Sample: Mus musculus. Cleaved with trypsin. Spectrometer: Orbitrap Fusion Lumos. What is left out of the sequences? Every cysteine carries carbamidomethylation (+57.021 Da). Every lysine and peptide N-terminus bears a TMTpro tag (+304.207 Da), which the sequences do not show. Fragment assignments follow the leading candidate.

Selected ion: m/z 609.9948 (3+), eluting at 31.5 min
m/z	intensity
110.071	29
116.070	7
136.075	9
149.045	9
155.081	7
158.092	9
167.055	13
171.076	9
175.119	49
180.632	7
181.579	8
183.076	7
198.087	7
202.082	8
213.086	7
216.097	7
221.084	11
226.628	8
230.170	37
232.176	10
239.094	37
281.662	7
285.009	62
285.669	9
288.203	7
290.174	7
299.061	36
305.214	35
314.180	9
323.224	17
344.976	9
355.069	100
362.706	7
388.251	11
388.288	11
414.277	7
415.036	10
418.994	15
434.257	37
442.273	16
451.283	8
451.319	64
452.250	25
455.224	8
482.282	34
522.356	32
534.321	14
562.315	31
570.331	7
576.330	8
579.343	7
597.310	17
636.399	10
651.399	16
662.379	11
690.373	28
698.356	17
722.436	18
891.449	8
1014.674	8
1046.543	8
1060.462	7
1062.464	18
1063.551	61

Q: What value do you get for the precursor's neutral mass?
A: 1826.963 Da. Working: subtract the proton mass 1.00728 from the m/z, then multiply by 3.

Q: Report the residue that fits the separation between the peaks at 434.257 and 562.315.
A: gap=128.058; residue=glutamine (Q); residue mass=128.059

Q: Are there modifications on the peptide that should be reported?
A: No.

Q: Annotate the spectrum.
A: 451.319 is y1; 434.257 is b1; 305.214 is whole tag; 522.356 is y2; 562.315 is b2; 690.373 is b3; 722.436 is y4; 651.399 is y3; 534.321 is a2; 662.379 is a3; 891.449 is b5

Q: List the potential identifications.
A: EQQSNSQAEAK
How sure: 0.99

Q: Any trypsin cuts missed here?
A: No, none.